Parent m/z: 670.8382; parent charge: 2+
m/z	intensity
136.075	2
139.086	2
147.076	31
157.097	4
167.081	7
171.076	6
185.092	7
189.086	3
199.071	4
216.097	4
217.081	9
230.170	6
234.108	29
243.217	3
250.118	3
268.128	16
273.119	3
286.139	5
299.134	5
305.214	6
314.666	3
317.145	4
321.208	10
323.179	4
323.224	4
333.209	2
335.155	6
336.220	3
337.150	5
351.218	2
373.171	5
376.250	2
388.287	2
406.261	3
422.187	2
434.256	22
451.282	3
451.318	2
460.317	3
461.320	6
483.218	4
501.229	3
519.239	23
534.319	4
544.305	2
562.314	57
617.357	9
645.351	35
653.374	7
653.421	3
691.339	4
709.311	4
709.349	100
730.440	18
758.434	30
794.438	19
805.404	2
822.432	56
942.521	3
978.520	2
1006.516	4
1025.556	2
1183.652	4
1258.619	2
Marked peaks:
147.076 → y1
157.097 → int PS-CO
167.081 → int PS-H2O
171.076 → int ST-H2O
185.092 → int PS
189.086 → int ST
216.097 → y2-H2O
217.081 → y2-NH3
234.108 → y2
268.128 → int PST-H2O
286.139 → int PST
305.214 → tag ion
317.145 → y3-H2O
335.155 → y3
373.171 → int PSTS
406.261 → a1
422.187 → y4
434.256 → b1
501.229 → y5-H2O
519.239 → y5
534.319 → a2
544.305 → b2-H2O
562.314 → b2
645.351 → b3-CH4SO
691.339 → b3-H2O
709.349 → b3
758.434 → b4-CH4SO
794.438 → a4
805.404 → b4-NH3
822.432 → b4
942.521 → b6-CH4SO
978.520 → a6
1006.516 → b6
Possible sequences:
1. [TMTpro]-EQM[Oxidation]LPSTSQ (prob. 99%)
Mods: a TMTpro tag on the N-terminus and oxidation on M3 | Molecular formula: C49[13C]7H94N12[15N]2O21S | Calculated mass: 1339.6614 Da | Bond coverage: 8 of 8 | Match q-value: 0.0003 | From protein: Acylglycerol kinase, mitochondrial (Agk, Q9ESW4) | Organism: Mus musculus | Order taken from the database: none

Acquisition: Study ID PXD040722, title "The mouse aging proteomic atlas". The sample was prepared from Mus musculus. Sample conditions: strain: C57BL/6J; genotype: wild type; mixed in run: ages 6, 15, 24 and 30 months. Enzymatic digestion was performed using trypsin. Acquisition instrument: Orbitrap Fusion Lumos.